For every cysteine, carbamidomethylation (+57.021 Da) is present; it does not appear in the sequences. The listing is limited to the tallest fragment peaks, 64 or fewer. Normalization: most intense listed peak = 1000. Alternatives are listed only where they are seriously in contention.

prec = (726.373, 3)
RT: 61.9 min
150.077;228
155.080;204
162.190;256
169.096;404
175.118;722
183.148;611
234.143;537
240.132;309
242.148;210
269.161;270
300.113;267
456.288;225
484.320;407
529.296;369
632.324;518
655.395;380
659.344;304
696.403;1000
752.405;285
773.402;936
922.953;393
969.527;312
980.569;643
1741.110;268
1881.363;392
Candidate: RLTIPDLQAHDGLDPSDVSK (confidence 0.90)
PTMs: none; Formula: C93H153N27O33; Calculated monoisotopic mass: 2176.1124 Da; Backbone bonds with an ion: 6 of 19
Marked peaks: 234.143 (y2), 632.324 (y6), 484.320 (b4), 696.403 (b6), 659.344 (b12++), 773.402 (b14++), 922.953 (b17++)

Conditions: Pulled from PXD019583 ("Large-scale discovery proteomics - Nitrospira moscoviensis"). The sample material stems from Nitrospira moscoviensis. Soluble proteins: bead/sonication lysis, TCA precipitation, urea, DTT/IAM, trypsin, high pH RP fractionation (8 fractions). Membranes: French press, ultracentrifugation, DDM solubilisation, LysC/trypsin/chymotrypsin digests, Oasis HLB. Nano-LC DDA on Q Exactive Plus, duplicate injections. The proteins were cleaved with trypsin.